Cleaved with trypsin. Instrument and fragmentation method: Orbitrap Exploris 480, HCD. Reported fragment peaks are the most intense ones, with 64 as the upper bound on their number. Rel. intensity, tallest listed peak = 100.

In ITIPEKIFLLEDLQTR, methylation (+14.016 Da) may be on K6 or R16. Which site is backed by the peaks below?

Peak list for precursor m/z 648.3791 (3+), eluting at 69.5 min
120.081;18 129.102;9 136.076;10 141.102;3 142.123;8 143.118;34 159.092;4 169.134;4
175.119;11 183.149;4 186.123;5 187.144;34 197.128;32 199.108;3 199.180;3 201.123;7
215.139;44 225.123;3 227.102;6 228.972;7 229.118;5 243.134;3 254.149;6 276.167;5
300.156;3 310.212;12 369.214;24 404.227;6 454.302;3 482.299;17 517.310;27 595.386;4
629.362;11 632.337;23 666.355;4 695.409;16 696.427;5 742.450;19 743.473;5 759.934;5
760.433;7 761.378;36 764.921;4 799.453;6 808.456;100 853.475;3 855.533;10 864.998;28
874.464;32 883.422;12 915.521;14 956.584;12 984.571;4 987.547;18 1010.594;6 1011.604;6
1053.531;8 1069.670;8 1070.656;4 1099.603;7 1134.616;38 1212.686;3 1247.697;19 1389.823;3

The site of modification is K6; the peptide is ITIPEK[Methyl]IFLLEDLQTR. Checked against y6 at 761.378, y7 at 874.464 and y9 at 1134.616: K6 fits, no fit for R16.

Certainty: very likely
Peak identities:
m/z 175.119: y1 +R
m/z 276.167: y2 +T
m/z 404.227: y3 +Q
m/z 517.310: y4 +L
m/z 632.337: y5 +D
m/z 761.378: y6 +E
m/z 874.464: y7 +L
m/z 987.547: y8 +L
m/z 1134.616: y9 +F
m/z 1247.697: y10 +I
m/z 695.409: y11²⁺ +K[Methyl]
m/z 759.934: y12²⁺ +E
m/z 808.456: y13²⁺ +P
m/z 864.998: y14²⁺ +I
m/z 915.521: y15²⁺ +T
m/z 215.139: b2 +IT
m/z 696.427: b6
m/z 956.584: b8 +IF
m/z 1069.670: b9 +L
m/z 799.453: y13-H2O²⁺
m/z 197.128: b2-H2O
m/z 310.212: b3-H2O
m/z 187.144: a2
m/z 199.108: int(PE-CO)
m/z 201.123: int(DL-CO)
m/z 225.123: int(LE-H2O)
m/z 227.102: int(PE)
m/z 229.118: int(DL)
m/z 243.134: int(LE)
m/z 369.214: int(PEK[Methyl])
m/z 482.299: int(IPEK[Methyl])
m/z 629.362: int(PEK[Methyl]IF)
m/z 742.450: int(PEK[Methyl]IFL)
m/z 120.081: imm. F
m/z 760.433: y12²⁺+i